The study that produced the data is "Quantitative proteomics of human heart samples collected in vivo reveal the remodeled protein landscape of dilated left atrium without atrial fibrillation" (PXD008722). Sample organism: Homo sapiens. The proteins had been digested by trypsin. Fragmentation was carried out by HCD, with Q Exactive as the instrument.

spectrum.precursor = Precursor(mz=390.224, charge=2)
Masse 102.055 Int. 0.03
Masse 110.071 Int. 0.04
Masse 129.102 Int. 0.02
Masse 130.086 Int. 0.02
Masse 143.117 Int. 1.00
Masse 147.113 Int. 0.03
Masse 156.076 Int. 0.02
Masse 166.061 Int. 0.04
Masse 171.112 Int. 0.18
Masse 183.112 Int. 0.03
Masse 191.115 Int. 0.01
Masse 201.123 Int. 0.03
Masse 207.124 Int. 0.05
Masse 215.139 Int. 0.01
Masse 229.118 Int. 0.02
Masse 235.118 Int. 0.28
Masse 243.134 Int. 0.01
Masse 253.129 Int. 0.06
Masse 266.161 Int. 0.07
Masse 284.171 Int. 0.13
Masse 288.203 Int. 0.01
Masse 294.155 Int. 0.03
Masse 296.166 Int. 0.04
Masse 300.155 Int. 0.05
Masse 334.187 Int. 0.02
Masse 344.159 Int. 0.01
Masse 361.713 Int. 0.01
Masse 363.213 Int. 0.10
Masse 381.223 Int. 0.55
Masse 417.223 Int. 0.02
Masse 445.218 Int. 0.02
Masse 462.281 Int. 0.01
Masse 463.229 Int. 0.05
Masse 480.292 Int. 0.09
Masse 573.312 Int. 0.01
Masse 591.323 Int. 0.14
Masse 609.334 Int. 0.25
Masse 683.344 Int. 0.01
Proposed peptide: GIEVPHK - 0.40; GIEPVHK - 0.30
These differ by one swap of neighbours.
Measured neutral mass: 778.433 Da
Annotated peaks under the best match:
102.06	imm(E)
110.07	imm(H)
129.10	y1-H2O
130.09	y1-NH3
143.12	a2
147.11	y1
171.11	b2
201.12	internal EV-CO
207.12	internal PH-CO
215.14	internal IE-CO
229.12	internal EV
235.12	internal PH
243.13	internal IE
266.16	y2-H2O
284.17	y2
296.17	y5-H2O++
300.16	b3
334.19	internal VPH
361.71	y6++
363.21	y3-H2O
381.22	y3
462.28	y4-H2O
463.23	internal EVPH
480.29	y4
591.32	y5-H2O
609.33	y5